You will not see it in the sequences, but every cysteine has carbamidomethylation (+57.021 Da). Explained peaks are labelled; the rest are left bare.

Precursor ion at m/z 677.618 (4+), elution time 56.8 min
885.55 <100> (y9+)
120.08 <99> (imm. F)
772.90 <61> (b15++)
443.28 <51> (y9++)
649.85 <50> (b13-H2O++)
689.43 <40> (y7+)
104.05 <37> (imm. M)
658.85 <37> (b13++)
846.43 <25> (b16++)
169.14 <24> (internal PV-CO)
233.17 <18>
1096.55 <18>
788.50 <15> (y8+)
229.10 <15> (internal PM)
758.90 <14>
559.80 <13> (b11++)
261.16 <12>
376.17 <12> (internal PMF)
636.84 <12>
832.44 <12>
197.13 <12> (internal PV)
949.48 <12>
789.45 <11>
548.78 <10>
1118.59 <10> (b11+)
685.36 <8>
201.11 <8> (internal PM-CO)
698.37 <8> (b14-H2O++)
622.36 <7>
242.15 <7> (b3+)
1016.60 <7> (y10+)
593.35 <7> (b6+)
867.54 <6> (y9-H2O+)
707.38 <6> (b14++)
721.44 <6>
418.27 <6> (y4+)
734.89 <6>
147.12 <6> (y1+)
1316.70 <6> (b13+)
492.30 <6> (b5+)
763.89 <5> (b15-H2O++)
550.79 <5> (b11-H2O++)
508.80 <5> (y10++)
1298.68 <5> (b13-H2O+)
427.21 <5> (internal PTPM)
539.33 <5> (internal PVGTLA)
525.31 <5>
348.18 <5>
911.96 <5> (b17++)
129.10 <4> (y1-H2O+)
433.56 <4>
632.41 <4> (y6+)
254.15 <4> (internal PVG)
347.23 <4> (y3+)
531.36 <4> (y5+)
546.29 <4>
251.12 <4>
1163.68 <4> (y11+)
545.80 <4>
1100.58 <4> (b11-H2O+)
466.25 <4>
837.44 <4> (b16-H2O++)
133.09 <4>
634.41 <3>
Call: AGIIHTPHGSFPTPMFMPVGTLATVK
Confidence: 0.99
PTMs: none | Monoisotopic mass: 2706.4026 Da | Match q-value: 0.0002 | Source protein: Queuine tRNA-ribosyltransferase (tgt, A0A1D2LQ71) | Residues: 20-45 | Taxon: Brochothrix thermosphacta

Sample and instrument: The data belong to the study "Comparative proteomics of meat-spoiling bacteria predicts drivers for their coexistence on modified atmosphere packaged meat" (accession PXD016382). The sample: material: bacterial cells; medium: meat simulation medium; time: exponential growth phase. Enzyme used for proteolysis: trypsin. Acquisition: HCD on Q Exactive HF-X.